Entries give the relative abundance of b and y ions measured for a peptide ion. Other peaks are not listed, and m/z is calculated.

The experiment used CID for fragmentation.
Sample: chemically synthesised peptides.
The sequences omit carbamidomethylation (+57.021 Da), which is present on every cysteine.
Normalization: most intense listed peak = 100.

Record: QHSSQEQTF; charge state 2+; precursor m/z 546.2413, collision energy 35
166.086	16	y1
267.134	63	y2
353.157	3	b3
395.193	11	y3
413.178	5	b7²⁺
440.189	5	b4
463.702	100	b8²⁺
482.212	5	y8²⁺
524.235	18	y4
568.247	11	b5
697.290	18	b6
825.349	68	b7
826.358	24	y7
926.396	11	b8

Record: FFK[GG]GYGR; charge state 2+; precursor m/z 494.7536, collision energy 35
175.119	7	y1
226.616	1	y4²⁺
232.140	10	y2
295.144	15	b2
297.655	1	b4²⁺
347.685	40	y5²⁺
395.204	10	y3
407.698	3	b6²⁺
421.219	36	y6²⁺
452.225	100	y4
537.282	66	b3
594.303	7	b4
694.363	84	y5
757.367	10	b5
814.388	10	b6
841.432	5	y6

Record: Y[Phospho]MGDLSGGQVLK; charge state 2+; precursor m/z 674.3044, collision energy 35
260.197	7	y2
301.187	19	y6²⁺
359.265	9	y3
375.077	24	b2
401.245	4	y8²⁺
432.099	5	b3
487.324	8	y4
544.345	12	y5
547.126	19	b4
552.790	9	y11²⁺
601.367	45	y6
660.210	33	b5
688.399	67	y7
747.242	10	b6
801.483	33	y8
804.263	5	b7
861.285	4	b8
916.510	12	y9
973.531	100	y10
989.343	9	b9
1088.412	11	b10
1104.572	3	y11
1201.496	22	b11